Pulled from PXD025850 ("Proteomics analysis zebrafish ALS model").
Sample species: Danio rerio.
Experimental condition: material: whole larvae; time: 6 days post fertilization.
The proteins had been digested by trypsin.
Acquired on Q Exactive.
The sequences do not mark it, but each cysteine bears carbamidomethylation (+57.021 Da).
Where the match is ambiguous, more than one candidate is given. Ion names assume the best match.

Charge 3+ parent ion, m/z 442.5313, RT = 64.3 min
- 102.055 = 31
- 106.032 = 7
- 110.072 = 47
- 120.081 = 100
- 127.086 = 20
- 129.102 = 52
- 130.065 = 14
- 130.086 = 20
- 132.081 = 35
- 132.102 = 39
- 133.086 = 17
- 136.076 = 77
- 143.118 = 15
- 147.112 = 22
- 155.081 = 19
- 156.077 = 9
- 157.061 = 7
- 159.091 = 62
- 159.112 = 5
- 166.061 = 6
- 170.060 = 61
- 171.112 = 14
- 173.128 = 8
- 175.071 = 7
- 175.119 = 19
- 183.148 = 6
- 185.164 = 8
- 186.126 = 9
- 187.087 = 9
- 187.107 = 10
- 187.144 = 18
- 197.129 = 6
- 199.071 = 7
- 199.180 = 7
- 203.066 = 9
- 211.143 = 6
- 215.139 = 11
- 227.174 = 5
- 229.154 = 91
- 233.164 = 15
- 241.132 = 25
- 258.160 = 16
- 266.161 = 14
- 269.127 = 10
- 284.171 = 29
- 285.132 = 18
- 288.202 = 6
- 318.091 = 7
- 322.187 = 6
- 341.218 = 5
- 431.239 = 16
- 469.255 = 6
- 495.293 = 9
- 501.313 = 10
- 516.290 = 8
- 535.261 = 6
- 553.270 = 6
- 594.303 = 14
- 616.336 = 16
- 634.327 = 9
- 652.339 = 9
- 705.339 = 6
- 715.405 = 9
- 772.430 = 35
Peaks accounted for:
* 102.055 = E immonium
* 110.072 = H immonium
* 120.081 = F immonium
* 129.102 = y1-18
* 130.086 = y1-17
* 136.076 = Y immonium
* 147.112 = y1
* 159.091 = W immonium
* 258.160 = a2
* 266.161 = y2-18
* 284.171 = y2
* 318.091 = internal-SDD
* 431.239 = y3
* 594.303 = y4
* 705.339 = y5-18
Best match: WVSDDEYFHK (confidence 90%)
Mods: none | Monoisotopic mass: 1324.5724 Da | Intensity explained: 42% | Cleavages seen: 4 of 9 | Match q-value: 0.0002 | From protein: Acta1 protein (dpp4, B5DDZ4) | Location: 58-67 | Measured neutral mass: 1324.572 Da | Residues whose order the peaks leave open: W1-E6